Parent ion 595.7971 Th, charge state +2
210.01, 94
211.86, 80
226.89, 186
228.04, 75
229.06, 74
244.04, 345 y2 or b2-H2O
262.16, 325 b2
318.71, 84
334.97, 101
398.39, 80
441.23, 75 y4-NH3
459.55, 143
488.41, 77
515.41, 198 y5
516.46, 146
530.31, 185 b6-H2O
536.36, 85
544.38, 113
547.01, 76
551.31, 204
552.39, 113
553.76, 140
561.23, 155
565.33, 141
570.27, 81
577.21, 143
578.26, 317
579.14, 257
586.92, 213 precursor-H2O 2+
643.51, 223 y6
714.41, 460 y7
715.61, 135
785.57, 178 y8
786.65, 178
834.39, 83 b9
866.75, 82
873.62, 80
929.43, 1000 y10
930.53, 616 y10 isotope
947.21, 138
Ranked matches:
#1 TC(+57.02)GSAAQGTLPK, 99%
PTMs: carbamidomethylation on C2 | Elemental formula: C48H83N15O18S | Mass error: +3.0 ppm | Cleavages seen: 6 of 11 | Organism: Streptomyces lividans

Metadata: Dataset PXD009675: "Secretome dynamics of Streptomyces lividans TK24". The origin of the sample is Streptomyces lividans TK24. The sample was digested using trypsin. Fragmentation = CID. Fragment m/z values are accurate only to about 0.5.